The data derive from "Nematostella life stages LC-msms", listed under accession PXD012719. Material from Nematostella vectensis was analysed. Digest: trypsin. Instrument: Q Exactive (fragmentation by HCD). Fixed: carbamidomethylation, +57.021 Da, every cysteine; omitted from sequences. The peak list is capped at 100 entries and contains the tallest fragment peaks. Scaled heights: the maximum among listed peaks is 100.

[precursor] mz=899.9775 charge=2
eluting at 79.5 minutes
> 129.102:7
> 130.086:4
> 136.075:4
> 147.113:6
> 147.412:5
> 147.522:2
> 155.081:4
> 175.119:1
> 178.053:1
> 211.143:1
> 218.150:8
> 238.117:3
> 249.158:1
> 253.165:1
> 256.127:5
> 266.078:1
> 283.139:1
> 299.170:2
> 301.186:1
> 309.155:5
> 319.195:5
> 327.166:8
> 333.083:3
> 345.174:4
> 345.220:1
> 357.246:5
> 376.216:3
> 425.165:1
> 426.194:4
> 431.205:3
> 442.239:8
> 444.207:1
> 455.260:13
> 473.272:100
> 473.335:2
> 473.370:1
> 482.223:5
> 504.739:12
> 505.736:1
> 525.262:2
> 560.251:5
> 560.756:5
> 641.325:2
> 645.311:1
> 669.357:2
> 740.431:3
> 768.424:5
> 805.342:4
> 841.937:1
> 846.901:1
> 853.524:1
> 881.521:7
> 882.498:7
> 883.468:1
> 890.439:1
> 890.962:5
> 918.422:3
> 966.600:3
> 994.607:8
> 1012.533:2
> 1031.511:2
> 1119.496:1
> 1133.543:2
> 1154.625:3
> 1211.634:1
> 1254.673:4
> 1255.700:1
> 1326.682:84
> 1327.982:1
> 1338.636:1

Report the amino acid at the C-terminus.
Lysine, symbol K.

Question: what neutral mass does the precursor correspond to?
Multiplying (m/z − 1.00728) by 2 gives a neutral mass of 1797.940 Da.

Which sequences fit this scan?
  IRGDINVLLCGDPGTAK 0.99

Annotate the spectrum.
129.102 → y1-H2O
130.086 → y1-NH3
147.113 → y1
155.081 → int(PG)
218.150 → y2
238.117 → int(PGT-H2O)
253.165 → b2-NH3
256.127 → int(PGT)
301.186 → y3-H2O
319.195 → y3
327.166 → int(PGTA)
333.083 → int(CGD)
376.216 → y4
442.239 → b4
455.260 → y5-H2O
473.272 → y5
645.311 → y7
669.357 → b6
740.431 → a7
768.424 → b7
805.342 → y8
853.524 → a8
881.521 → b8
890.962 → precursor-H2O^2+
918.422 → y9
966.600 → a9
994.607 → b9
1031.511 → y10
1154.625 → b10
1211.634 → b11
1326.682 → b12